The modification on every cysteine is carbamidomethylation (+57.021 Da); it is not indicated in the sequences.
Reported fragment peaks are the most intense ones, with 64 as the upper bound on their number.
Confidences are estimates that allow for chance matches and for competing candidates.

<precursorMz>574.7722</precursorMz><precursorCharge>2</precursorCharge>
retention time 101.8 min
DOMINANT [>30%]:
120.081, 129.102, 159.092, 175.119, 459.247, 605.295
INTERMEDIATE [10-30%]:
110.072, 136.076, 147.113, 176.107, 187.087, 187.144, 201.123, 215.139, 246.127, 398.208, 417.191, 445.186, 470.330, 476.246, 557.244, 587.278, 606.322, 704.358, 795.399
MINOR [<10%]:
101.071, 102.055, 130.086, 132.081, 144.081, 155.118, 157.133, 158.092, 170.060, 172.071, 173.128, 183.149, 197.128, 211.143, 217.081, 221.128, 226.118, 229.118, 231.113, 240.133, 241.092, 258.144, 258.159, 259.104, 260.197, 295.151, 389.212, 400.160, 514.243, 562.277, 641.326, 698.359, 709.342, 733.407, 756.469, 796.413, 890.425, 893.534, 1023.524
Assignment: [Gln->pyro-Glu]-QFWVESNQK - almost certain, 99%
Modifications: cyclisation to pyroglutamate on the N-terminus
Chemical formula: C53H73N13O16
Calculated mass: 1147.5298 Da
Explained intensity: 46%
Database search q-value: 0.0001
Neutral mass: 1147.530 Da
Order taken from the database: Q1-F2, N7-Q8
What each peak is:
* 147.113 = y(1)
* 389.212 = y(3)
* 476.246 = y(4)
* 605.295 = y(5)
* 704.358 = y(6)
* 890.425 = y(7)
* 259.104 = b(2)
* 445.186 = b(3)
* 129.102 = y(1)-H2O
* 130.086 = y(1)-NH3
* 258.144 = y(2)-NH3
* 587.278 = y(5)-H2O
* 231.113 = a(2)
* 417.191 = a(3)
* 101.071 = imm Q
* 102.055 = imm E
* 120.081 = imm F
* 159.092 = imm W

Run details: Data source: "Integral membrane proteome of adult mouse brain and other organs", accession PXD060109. This one is from Mus musculus. Sample conditions: genotype: wild type; material: intestine; extract: integral membrane fraction (carbonate-extracted); time: adult. Digestion protease: trypsin.